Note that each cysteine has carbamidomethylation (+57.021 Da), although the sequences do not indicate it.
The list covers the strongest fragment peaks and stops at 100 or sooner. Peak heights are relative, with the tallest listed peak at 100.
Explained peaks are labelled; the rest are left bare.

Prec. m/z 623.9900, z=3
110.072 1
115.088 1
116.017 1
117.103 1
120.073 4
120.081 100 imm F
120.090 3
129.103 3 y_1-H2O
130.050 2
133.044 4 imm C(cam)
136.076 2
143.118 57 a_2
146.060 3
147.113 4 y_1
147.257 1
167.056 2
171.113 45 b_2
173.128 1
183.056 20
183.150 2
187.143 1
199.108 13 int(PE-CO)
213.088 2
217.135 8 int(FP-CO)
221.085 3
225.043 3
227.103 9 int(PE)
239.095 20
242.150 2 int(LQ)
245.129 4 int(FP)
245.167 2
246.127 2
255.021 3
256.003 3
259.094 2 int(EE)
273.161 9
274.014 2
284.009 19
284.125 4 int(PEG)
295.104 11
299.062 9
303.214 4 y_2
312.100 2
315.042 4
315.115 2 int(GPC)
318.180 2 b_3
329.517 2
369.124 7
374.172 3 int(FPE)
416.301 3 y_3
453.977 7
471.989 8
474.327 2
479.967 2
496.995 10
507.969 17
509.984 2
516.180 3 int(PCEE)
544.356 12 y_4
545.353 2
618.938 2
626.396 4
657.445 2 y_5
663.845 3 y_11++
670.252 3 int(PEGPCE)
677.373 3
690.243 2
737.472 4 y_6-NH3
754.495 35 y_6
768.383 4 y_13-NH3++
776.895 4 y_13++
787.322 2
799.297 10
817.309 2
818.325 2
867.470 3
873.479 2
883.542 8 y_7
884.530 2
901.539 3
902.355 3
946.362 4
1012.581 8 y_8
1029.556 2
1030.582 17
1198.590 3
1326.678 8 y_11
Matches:
* AVFPEGPCEEPLQLRK: 99%
PTMs: only the fixed ones | Formula: C83H132N22O25S | Error: +1.4 ppm | Share of listed intensity explained: 58% | Bond coverage: 11 of 15 | Protein: Arf-GAP with Rho-GAP domain, ANK repeat and PH domain-containing protein 1 (ARAP1, Q96P48) | Position in protein: 893-908 | Species: Homo sapiens | Measured neutral mass: 1868.948 Da

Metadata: Biological source: Homo sapiens. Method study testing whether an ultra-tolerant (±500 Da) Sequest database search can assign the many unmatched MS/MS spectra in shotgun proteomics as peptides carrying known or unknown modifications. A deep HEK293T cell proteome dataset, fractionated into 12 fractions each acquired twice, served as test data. Sample conditions: strain: HEK293T; material: cells; method: Q Exactive, data-dependent MS/MS. Proteolysis: trypsin. Which fragmentation method? HCD.